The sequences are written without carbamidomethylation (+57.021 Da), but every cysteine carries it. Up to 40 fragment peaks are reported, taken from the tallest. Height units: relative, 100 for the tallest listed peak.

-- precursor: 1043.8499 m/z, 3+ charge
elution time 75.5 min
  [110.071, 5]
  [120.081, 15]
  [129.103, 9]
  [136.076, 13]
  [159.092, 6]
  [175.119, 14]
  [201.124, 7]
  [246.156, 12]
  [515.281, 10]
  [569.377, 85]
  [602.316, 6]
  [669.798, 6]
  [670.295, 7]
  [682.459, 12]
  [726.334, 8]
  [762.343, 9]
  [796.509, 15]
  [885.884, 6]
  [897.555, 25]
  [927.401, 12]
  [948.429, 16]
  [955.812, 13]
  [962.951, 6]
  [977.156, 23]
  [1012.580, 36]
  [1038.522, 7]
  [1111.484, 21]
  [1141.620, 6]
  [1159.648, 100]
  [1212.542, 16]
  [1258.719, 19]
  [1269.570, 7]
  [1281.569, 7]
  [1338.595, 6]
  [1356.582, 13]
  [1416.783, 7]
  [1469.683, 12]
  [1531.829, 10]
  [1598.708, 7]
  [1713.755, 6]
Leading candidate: KGETVSCWYTGSLEDGTVFDTNIPLLAR (confident)
Modifications: only the fixed ones | Theoretical neutral mass: 3128.5125 Da | Matched intensity: 89% | Bond coverage: 21 of 27 | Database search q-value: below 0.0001 | Precursor neutral mass: 3128.528 Da | Order not fixed by the main ion series: K1-V5, P24-L26
Peak assignments: imm(F) (120.081), imm(Y) (136.076), imm(W) (159.092), y1 (175.119), internal TV (201.124), y2 (246.156), b5 (515.281), y5 (569.377), b6 (602.316), b12-18^2 (669.798), b12-17^2 (670.295), y6 (682.459), b13-18^2 (726.334), b7 (762.343), y7 (796.509), b16^2 (885.884), y8 (897.555), b17-18^2 (927.401), b8 (948.429), y9 (1012.580), b9 (1111.484), y10-18 (1141.620), y10 (1159.648), b10 (1212.542), y11 (1258.719), b11 (1269.570), b12-18 (1338.595), b12 (1356.582), y13 (1416.783), b13 (1469.683), y14 (1531.829), b14 (1598.708), b15 (1713.755)

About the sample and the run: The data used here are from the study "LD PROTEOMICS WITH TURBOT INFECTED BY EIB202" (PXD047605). The sample under study is from Scophthalmus maximus. Sample conditions: material: liver lipid droplets; time: 48 hours post-injection; treatment: PBS injection (control). Digestion: trypsin. Fragmentation by HCD; spectra measured on Q Exactive HF.